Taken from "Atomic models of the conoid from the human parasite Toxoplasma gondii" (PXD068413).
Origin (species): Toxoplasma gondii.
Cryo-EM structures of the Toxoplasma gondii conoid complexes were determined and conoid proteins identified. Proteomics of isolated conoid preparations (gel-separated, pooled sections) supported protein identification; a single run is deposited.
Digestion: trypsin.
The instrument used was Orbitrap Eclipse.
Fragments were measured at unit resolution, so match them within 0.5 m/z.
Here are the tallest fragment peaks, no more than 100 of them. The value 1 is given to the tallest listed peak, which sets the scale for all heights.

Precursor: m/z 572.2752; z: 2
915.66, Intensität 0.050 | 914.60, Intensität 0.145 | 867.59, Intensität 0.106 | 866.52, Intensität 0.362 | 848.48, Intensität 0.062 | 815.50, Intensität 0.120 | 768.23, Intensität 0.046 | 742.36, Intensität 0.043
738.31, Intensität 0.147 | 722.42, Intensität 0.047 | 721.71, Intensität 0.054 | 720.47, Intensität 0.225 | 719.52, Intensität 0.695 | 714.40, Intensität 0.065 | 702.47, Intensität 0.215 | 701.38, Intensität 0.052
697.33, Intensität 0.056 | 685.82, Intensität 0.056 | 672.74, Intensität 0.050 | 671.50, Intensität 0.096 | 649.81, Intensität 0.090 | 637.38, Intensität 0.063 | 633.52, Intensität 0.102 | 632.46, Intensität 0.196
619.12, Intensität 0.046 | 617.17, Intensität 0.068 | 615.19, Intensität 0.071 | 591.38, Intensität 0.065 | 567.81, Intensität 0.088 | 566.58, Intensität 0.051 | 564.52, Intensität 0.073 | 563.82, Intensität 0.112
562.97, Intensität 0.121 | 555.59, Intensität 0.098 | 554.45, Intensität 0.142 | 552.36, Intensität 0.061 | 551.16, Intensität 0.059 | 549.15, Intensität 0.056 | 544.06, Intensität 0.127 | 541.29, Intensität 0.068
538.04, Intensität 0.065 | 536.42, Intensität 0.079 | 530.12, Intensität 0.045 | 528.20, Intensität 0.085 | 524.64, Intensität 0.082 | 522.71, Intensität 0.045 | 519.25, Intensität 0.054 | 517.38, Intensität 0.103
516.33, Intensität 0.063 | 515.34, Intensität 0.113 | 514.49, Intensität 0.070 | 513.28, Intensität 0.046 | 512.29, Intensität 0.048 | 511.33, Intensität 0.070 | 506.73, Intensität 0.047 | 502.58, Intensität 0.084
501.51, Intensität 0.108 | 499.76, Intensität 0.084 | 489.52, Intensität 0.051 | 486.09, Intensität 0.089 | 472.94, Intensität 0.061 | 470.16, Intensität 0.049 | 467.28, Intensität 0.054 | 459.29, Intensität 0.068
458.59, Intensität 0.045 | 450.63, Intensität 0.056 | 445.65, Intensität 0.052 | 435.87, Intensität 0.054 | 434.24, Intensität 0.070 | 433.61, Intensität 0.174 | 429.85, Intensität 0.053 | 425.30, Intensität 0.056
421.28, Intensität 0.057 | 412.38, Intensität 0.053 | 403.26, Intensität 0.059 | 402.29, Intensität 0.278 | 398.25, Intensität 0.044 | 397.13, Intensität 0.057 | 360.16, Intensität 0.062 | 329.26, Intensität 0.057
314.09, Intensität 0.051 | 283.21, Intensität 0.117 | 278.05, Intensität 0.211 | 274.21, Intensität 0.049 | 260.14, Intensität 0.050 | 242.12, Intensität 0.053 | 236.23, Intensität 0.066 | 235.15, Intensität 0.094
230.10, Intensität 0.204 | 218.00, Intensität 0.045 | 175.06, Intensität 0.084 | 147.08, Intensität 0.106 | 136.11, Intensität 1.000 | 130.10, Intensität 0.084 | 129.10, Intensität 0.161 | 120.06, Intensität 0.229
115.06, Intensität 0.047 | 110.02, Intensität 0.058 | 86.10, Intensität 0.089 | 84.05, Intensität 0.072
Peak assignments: {"147.08": "y1+ +K", "402.29": "y3+ +VR", "517.38": "y4+ +D", "632.46": "y5+ +D", "719.52": "y6+ +S", "866.52": "y7+ +F", "515.34": "y8++ +Y", "544.06": "y9++ +G", "115.06": "b2+ +GG", "278.05": "b3+ +Y", "425.30": "b4+ +F", "742.36": "b7+ +SDD", "129.10": "y1-H2O+", "701.38": "y6-H2O+", "702.47": "y6-NH3+", "848.48": "y7-H2O+", "260.14": "b3-H2O+", "120.06": "immonium F", "136.11": "immonium Y", "403.26": "y3+ isotope", "633.52": "y5+ isotope", "720.47": "y6+ isotope", "867.59": "y7+ isotope"}
Suggested sequence: GGYFSDDVRK
Probability: 0.99
Chemical formula: C50H74N14O17
Precursor error: +0.2 ppm
From protein: Transmembrane protein (TGME49_233220, S8F2E2)
Location: 1224-1233
Protein's organism: Toxoplasma gondii